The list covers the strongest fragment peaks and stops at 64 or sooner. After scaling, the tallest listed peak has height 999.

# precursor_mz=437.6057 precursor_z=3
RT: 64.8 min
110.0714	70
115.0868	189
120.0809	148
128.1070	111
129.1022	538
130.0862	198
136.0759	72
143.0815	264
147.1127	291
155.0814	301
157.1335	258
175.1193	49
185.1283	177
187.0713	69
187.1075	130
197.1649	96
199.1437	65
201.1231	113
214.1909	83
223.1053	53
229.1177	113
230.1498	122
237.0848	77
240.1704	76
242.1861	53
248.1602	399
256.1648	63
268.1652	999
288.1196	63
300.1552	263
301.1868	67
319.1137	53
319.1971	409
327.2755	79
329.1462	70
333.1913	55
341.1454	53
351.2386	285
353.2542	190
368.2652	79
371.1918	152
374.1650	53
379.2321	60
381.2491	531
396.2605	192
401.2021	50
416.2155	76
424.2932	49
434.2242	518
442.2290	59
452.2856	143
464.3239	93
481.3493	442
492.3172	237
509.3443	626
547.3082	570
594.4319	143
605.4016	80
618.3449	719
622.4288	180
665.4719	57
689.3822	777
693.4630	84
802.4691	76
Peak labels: 115.0868 = AA-CO internal, 129.1022 = y1-H2O, 130.0862 = y1-NH3, 143.0815 = AA internal, 147.1127 = y1, 155.0814 = PG internal, 157.1335 = LA-CO internal, 185.1283 = LA internal, 187.0713 = DA internal, 201.1231 = LD-CO internal, 214.1909 = a2, 229.1177 = LD internal, 230.1498 = y2-H2O, 242.1861 = b2, 248.1602 = y2, 256.1648 = LAA internal, 268.1652 = IPG internal, 288.1196 = DAT internal, 300.1552 = ALD internal, 301.1868 = y3-H2O, 319.1971 = y3, 368.2652 = a4, 371.1918 = AALD internal, 379.2321 = b4-NH3, 381.2491 = IPGL internal, 396.2605 = b4, 401.2021 = LDAT internal, 416.2155 = y4-H2O, 434.2242 = y4, 452.2856 = PGLLA internal, 481.3493 = a5, 492.3172 = b5-NH3, 509.3443 = b5, 547.3082 = y5, 594.4319 = a6, 605.4016 = b6-NH3, 618.3449 = y6, 622.4288 = b6, 665.4719 = a7, 689.3822 = y7, 693.4630 = b7, 802.4691 = y8
Likeliest peptide: KIPGLLAALDATK 99%
Modified residues: none | Share of listed intensity explained: 85% | Bond coverage: 10 of 12 | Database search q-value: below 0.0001 | Observed mass: 1309.795 Da

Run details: Species: Drosophila melanogaster. Proteins were digested with trypsin. Instrument and fragmentation method: Q Exactive, HCD.